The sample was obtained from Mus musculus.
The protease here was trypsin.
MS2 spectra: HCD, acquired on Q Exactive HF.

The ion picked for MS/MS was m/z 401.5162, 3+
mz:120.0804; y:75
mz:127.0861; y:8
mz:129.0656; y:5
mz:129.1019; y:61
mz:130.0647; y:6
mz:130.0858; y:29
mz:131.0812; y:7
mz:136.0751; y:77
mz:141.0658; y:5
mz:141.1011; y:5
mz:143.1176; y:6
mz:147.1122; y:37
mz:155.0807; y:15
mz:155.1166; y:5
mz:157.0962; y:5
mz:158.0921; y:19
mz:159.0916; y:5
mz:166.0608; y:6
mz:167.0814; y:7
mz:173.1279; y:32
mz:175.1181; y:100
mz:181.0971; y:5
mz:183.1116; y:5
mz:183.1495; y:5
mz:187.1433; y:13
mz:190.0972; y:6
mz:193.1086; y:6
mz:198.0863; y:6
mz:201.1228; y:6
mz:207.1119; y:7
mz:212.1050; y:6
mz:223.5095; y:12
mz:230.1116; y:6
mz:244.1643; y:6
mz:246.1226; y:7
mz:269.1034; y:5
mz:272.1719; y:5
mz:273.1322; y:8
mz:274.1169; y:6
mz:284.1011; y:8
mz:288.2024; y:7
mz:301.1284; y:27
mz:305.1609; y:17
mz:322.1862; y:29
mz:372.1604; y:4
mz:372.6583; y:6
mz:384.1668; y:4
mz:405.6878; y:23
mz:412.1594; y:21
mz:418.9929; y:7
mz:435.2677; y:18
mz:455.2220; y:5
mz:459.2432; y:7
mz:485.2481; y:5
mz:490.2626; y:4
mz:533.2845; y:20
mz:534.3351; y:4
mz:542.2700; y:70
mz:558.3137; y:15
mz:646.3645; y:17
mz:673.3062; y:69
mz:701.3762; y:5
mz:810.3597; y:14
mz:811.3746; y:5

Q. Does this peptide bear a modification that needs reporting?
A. None.

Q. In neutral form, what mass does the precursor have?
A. Neutral mass: 1201.527 Da; formula: (m/z − 1.00728) × 3.

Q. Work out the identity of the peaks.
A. 175.1181 y1+ +R; 322.1862 y2+ +F; 485.2481 y3+ +Y; 542.2700 y4+ +G; 673.3062 y5+ +M; 810.3597 y6+ +H; 405.6878 y6++; 230.1116 b2+ +TQ; 158.0921 y1-NH3+; 305.1609 y2-NH3+; 212.1050 b2-H2O+; 269.1034 HM internal; 273.1322 YH-CO internal; 301.1284 YH internal; 120.0804 imm. F; 136.0751 imm. Y

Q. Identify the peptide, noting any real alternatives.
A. TQYHMGYFR (near certain, 99%)